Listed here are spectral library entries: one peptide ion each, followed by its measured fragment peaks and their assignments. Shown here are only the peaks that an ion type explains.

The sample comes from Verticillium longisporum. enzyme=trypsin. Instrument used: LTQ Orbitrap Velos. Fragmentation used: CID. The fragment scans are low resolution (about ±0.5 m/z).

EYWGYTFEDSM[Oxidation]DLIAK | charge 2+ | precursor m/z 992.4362
518.17 298 b4-H2O
671.22 118 a5
699.31 275 b5
793.30 380 y7
846.52 494 y14^2
908.50 503 y8
1037.49 483 y9
1058.48 179 b8-H2O
1076.38 171 b8
1184.57 146 y10
1285.55 999 y11
1448.53 206 y12
1766.65 362 b14
1819.64 108 b15-H2O
1837.60 131 b15
Certainty: secure

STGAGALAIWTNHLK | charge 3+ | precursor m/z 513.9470
189.05 54 b2
612.43 172 y5 or y11^2
647.89 21 y12^2
676.49 999 y13^2
798.51 62 y6
799.64 11 y6+i
911.48 23 y7
Certainty: secure

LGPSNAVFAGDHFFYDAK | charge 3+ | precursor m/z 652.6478
218.30 58 y2
596.24 999 y16^3
845.02 47 y15^2
869.86 105 b16^2
893.78 147 y16^2
905.52 26 b17^2
921.89 64 y17^2
Certainty: secure

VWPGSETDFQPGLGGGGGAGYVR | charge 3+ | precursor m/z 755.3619
437.29 132 y3
494.45 257 y4
527.29 50 b5
559.49 999 y13^2
565.34 76 y5
622.46 90 y6
623.59 257 y14^2
656.34 49 b6
679.32 104 y7
707.73 236 b13^2
736.48 395 y8 or b14^2
793.37 144 y9 or b16^2
805.20 73 y17^2
821.98 141 b17^2
850.46 568 y10
851.46 72 y10+i
885.87 191 b19^2
914.38 123 b20^2
990.34 268 y21^2
996.28 85 b21^2
1019.33 53 b9
1020.53 103 y12
1117.53 151 y13
1118.47 51 y13+i
1147.55 498 b10
1148.55 139 b10+i
Certainty: secure